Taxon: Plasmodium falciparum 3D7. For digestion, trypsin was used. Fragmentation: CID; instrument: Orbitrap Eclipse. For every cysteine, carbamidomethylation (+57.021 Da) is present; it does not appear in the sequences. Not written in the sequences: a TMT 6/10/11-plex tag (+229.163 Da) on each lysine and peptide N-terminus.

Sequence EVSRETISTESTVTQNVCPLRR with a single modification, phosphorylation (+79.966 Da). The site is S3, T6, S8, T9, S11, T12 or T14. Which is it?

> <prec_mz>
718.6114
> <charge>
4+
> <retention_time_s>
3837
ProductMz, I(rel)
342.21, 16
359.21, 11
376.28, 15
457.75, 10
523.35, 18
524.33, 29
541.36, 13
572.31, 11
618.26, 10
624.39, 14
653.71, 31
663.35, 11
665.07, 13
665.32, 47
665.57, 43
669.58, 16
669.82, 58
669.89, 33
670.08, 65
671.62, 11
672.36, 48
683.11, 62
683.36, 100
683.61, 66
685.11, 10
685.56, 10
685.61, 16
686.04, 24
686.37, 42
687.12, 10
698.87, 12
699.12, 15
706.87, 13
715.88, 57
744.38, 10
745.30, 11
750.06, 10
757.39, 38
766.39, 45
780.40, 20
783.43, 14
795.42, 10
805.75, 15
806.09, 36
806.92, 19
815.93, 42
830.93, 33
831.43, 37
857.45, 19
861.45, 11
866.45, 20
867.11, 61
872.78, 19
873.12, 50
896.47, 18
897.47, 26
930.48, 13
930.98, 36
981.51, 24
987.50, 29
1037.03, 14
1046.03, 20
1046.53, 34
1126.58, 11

The modification lies on S3, hence EVS[+79.9663]RETISTESTVTQNVCPLRR. Supporting ion data: y17(2+) at 981.51 and y18(2+) at 1046.03. Fit: S3, not T6. On the basis of y16(2+) at 930.98, y17(2+) at 981.51 and y18(2+) at 1046.03, the site that fits is S3, not S8. Localization to S3 is in line with y14(2+) at 830.93, y16(2+) at 930.98 and y17(2+) at 981.51; localization to T9 is not.

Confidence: near certain
Fragment annotation: y12(2+) = 715.88 | b12-H3PO4(2+) = 766.39 | b13-H3PO4(2+) = 815.93 | y14(2+) isotope = 831.43 | y16(2+) = 930.98 | y18(2+) isotope = 1046.53 | y14(2+) = 830.93 | y4-NH3 = 524.33 | b16-H3PO4(2+) = 987.50 | y7-NH3 = 897.47 | y17(2+) = 981.51 | y13(2+) = 780.40 | y18(2+) = 1046.03 | b14-H3PO4(2+) = 866.45 | y4-H2O = 523.35 | b4-H3PO4(2+) = 342.21 | b17-H3PO4(2+) = 1037.03 | y6-NH3 = 783.43 | b15-H3PO4(2+) = 930.48 | y4 = 541.36 | b1 = 359.21 | y9(2+) = 572.31 | y9-NH3 = 1126.58 | y7(2+) = 457.75